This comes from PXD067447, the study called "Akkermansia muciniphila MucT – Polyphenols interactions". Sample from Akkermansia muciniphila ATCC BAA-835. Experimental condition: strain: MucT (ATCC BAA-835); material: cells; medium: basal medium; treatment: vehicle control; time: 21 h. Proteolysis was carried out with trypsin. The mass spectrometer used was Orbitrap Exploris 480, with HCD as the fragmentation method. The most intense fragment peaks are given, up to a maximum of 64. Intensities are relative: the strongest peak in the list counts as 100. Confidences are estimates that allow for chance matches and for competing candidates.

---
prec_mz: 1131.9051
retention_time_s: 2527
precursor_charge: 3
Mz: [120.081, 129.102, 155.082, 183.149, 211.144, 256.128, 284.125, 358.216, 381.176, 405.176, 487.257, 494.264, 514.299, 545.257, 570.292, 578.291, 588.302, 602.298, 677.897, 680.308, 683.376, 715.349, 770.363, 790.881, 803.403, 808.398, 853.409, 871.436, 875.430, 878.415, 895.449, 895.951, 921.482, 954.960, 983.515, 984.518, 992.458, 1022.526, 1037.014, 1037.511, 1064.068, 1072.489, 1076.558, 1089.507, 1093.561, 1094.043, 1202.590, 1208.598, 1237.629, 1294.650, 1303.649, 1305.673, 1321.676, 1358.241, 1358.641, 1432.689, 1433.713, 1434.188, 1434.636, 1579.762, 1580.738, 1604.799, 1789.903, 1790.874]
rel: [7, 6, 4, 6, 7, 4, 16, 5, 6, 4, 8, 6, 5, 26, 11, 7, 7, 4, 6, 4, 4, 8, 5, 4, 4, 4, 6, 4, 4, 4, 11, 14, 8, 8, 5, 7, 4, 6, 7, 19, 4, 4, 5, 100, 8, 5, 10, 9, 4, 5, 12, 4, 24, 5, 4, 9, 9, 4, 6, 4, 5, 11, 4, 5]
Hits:
- AFGEFQKLTADLPGEPLFETIPNFH[Oxidation]NTTSR 45%
Neutral mass: 3392.693 Da
Ions assigned:
120.08 → immonium F
155.08 → internal PG
183.15 → internal LP-CO
211.14 → internal LP
284.13 → internal PGE
358.22 → internal PLF
381.18 → internal PGEP
405.18 → b4
487.26 → internal EPLF
494.26 → internal PGEPL
545.26 → y9²⁺
578.29 → y5
588.30 → internal PLFET
680.31 → b6
808.40 → b7
878.42 → y7
895.45 → y15²⁺
895.95 → y15²⁺ 13C
921.48 → b8
992.46 → y8
1022.53 → b9
1037.01 → y18²⁺
1037.51 → b19-NH3²⁺
1072.49 → y9-NH3
1076.56 → b10-NH3
1089.51 → y9
1093.56 → b10
1202.59 → y10
1208.60 → b11
1303.65 → y11
1321.68 → b12
1432.69 → y12
1579.76 → y13
1604.80 → b15
1789.90 → y15